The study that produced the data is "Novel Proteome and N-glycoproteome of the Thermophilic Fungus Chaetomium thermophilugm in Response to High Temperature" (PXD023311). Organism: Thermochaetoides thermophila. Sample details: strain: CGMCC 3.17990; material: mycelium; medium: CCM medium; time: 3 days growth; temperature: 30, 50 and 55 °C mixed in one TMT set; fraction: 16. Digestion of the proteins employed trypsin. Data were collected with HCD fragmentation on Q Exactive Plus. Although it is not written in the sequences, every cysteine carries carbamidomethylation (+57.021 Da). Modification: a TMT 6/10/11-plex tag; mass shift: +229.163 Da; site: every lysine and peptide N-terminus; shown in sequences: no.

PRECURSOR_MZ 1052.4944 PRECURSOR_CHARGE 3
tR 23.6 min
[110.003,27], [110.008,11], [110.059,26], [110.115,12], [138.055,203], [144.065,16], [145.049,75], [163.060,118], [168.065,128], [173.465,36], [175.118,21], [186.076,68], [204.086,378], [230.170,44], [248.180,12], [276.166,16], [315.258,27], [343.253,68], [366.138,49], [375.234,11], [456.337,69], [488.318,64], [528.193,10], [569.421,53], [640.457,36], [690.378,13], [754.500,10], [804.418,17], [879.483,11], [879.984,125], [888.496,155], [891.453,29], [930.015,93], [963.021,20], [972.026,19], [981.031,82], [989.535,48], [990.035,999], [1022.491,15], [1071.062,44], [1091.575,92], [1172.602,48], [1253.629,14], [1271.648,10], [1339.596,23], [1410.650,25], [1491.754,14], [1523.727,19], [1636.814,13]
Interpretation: IIIAN(+1378.48)MSNSDLVTR via the M+1 peak (good)
Mods: an N-glycan of composition HexNAc2Hex6 on N5; Molecular formula: C125[13C]4H221N22[15N]O64S; Calculated mass: 3153.4571 Da; Share of listed intensity explained: 76%; Bond coverage: 12 of 13; Organism: Chaetomium thermophilum; Measured neutral mass: 3154.461 Da (M+1 peak)
What each peak is:
[110.003,27] = ?, [110.008,11] = ?, [110.059,26] = ?, [110.115,12] = ?, [138.055,203] = ox HexNAc fragment, [144.065,16] = ox HexNAc fragment, [145.049,75] = ?, [163.060,118] = ?, [168.065,128] = ox HexNAc-2H2O, [173.465,36] = ?, [175.118,21] = y1, [186.076,68] = ox HexNAc-H2O, [204.086,378] = ox HexNAc, [230.170,44] = tag ion, [248.180,12] = ?, [276.166,16] = y2, [315.258,27] = a1, [343.253,68] = b1, [366.138,49] = ox HexHexNAc, [375.234,11] = y3, [456.337,69] = b2, [488.318,64] = y4, [528.193,10] = ox Hex2HexNAc, [569.421,53] = b3, [640.457,36] = b4, [690.378,13] = y6, [754.500,10] = b5, [804.418,17] = y7, [879.483,11] = ?, [879.984,125] = ?, [888.496,155] = Y0²⁺, [891.453,29] = y8, [930.015,93] = ?, [963.021,20] = ?, [972.026,19] = ?, [981.031,82] = ?, [989.535,48] = ?, [990.035,999] = Y1²⁺, [1022.491,15] = y9, [1071.062,44] = ?, [1091.575,92] = Y2²⁺, [1172.602,48] = Y3²⁺, [1253.629,14] = Y4²⁺, [1271.648,10] = b10-NH3, [1339.596,23] = ?, [1410.650,25] = ?, [1491.754,14] = ?, [1523.727,19] = ?, [1636.814,13] = ?